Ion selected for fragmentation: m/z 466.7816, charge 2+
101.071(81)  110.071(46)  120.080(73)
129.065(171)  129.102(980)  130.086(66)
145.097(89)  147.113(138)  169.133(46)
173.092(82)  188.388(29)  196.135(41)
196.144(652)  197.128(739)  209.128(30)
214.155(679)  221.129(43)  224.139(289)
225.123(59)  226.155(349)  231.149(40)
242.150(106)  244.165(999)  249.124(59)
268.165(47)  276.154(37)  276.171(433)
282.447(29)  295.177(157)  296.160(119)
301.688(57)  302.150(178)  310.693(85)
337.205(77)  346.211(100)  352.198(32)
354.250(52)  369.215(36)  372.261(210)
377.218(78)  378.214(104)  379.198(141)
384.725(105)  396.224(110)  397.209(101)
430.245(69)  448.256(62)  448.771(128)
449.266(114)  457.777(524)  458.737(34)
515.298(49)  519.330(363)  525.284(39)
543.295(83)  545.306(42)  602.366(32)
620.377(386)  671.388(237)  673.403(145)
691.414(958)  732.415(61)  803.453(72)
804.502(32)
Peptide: QIATFKPK, probability 99%
Chemical formula: C44H73N11O11; Precursor error: -0.5 ppm; Cleavages seen: 7 of 7; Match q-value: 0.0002; From protein: Tryptophan 2 3-dioxygenase (Vermilion)-like protein (Fjoh_0731, A5FM08); Position in protein: 212-219; Species: Flavobacterium johnsoniae; Precursor neutral mass: 931.549 Da
Fragment annotation: y1 147.113 | y2 244.165 | y3 372.261 | y4 519.330 | y5 620.377 | y5^2+ 310.693 | y6 691.414 | y6^2+ 346.211 | y7 804.502 | b2 242.150 | y1-18 129.102 | y1-17 130.086 | y2-18 226.155 | y3-18 354.250 | y5-18 602.366 | y5-18^2+ 301.688 | y6-18 673.403 | y6-18^2+ 337.205 | b2-18 224.139 | b2-17 225.123 | b3-18 295.177 | b3-17 296.160 | b4-18 396.224 | b4-17 397.209 | b5-18 543.295 | b6-18 671.388 | b7-18^2+ 384.725 | a1 101.071 | a2 214.155 | parent-18^2+ 457.777 | AT-28 internal 145.097 | AT internal 173.092 | TF-28 internal 221.129 | TF internal 249.124 | FK internal 276.171 | TFK internal 377.218 | ATFK internal 448.256 | imm(F) 120.080

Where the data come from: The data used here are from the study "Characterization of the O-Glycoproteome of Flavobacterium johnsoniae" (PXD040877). This one is from Flavobacterium johnsoniae UW101. Conditions of this sample: strain: UW101; extract: SDS-PAGE gel bands, trypsin digest. Digestion enzyme: trypsin. Measurements were performed with Orbitrap Fusion Lumos as the instrument.